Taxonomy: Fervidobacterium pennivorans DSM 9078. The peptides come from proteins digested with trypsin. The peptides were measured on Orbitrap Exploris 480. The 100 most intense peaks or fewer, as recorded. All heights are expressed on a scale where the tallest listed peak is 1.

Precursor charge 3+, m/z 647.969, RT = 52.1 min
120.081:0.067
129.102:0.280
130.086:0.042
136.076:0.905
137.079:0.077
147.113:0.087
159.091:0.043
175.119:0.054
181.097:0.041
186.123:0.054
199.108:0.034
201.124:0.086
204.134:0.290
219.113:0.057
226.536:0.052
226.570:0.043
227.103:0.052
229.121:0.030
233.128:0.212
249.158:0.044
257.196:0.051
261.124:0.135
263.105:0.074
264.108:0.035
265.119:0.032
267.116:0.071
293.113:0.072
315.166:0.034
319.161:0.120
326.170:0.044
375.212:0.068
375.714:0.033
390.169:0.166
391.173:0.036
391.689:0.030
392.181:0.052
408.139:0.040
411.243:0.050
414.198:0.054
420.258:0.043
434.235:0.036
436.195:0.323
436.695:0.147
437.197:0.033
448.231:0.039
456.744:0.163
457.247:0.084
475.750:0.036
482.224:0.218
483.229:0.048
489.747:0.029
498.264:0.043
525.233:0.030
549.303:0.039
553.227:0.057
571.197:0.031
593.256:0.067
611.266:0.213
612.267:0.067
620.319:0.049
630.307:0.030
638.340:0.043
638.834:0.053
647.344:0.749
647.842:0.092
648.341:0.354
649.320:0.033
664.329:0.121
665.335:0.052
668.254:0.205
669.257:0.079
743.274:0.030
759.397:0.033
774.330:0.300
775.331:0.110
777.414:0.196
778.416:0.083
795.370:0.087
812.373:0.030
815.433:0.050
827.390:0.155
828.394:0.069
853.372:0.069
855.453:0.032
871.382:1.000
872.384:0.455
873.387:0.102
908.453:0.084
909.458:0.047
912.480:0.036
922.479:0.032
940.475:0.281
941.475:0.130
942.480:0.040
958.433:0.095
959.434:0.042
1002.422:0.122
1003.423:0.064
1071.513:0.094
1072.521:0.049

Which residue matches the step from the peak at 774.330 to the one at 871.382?
The residue matching the gap of 97.052 is proline (P), residue mass 97.053.

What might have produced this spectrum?
KKEYDIYMPYEYDGK
Assignment confidence: 0.99

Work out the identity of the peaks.
y1 147.113 | y2 204.134 | y3 319.161 | y4 482.224 | y5 611.266 | y6 774.330 | y7 871.382 | y7²⁺ 436.195 | y8 1002.422 | b2 257.196 | b2²⁺ 129.102 | b4 549.303 | b5 664.329 | b6 777.414 | b7 940.475 | b8 1071.513 | b12²⁺ 812.373 | y1-NH3 130.086 | y2-H2O 186.123 | y5-H2O 593.256 | y7-H2O 853.372 | b6-H2O 759.397 | a7 912.480 | int PY-CO 233.128 | int PY 261.124 | int EY-CO 265.119 | int EY 293.113 | int YDI 392.181 | int EYD 408.139 | int PYEY 553.227 | int PYEYD 668.254 | imm(Y) 136.076 | imm(Y) 13C 137.079 | y7²⁺ 13C 436.695 | y7²⁺ 13C2 437.197 | y4 13C 483.229 | y5 13C 612.267 | b5 13C 665.335 | int PYEYD 13C 669.257 | y6 13C 775.331 | b6 13C 778.416 | y7 13C 872.384 | y7 13C2 873.387 | b7 13C 941.475 | b7 13C2 942.480 | y8 13C 1003.423 | b8 13C 1072.521

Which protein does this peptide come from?
Methyl-accepting chemotaxis protein (Ferpe_0367, H9UAG4), residues 140 to 154.

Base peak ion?
m/z 871.382 corresponds to y7, i.e. the last 7 residues (PYEYDGK), charge 1+.